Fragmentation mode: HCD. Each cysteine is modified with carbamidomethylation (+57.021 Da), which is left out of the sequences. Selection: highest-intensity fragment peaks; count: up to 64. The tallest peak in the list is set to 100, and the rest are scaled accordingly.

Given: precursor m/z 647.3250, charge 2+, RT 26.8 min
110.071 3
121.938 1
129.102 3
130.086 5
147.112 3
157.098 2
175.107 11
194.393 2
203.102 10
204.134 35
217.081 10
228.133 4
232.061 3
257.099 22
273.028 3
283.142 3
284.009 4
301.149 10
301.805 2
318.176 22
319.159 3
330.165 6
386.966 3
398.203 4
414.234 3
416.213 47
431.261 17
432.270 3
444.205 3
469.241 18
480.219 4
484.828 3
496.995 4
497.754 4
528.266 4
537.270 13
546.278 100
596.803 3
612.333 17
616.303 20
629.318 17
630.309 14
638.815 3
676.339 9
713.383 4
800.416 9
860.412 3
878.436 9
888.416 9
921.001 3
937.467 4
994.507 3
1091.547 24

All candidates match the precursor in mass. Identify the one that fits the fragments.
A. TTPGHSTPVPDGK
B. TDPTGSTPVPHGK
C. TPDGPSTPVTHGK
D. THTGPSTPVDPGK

Answer: A

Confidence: 0.99
What each peak is:
110.071  immonium H
129.102  y1-H2O
130.086  y1-NH3
147.112  y1
175.107  a2
203.102  b2
204.134  y2
301.149  y3-H2O
319.159  y3
398.203  y4-H2O
416.213  y4
469.241  y9²⁺
480.219  int. PGHST
497.754  y10²⁺
537.270  y11-H2O²⁺
546.278  y11²⁺
596.803  y12²⁺
612.333  y6
638.815  precursor-NH3²⁺
713.383  y7
800.416  y8
878.436  b9
937.467  y9
994.507  y10
1091.547  y11